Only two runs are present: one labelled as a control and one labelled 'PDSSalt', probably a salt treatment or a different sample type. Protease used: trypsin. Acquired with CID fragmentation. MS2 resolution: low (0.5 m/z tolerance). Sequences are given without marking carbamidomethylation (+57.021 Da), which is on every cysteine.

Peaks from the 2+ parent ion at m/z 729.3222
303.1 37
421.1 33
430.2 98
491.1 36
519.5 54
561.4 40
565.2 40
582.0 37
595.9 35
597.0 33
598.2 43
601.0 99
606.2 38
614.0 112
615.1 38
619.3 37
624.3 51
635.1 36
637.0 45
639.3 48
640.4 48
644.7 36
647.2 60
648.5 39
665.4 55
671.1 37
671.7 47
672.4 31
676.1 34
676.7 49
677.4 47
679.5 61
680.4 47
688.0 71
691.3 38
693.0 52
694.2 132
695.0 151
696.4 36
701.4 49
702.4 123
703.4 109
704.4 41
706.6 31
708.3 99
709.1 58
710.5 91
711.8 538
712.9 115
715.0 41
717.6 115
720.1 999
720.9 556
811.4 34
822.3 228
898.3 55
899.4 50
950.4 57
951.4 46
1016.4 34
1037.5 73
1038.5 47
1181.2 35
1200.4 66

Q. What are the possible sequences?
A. QEYSQTCDWIK
Estimated confidence: 0.99
Other candidates: -

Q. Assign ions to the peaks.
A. 720.1: p-H2O++ | 822.3: y6 | 601.0: y9++ | 1037.5: y8 | 1200.4: y9 | 950.4: y7 | 1038.5: y8 M+1 | 561.4: y4 | 619.3: b5-NH3 | 491.1: b4-NH3 | 421.1: b3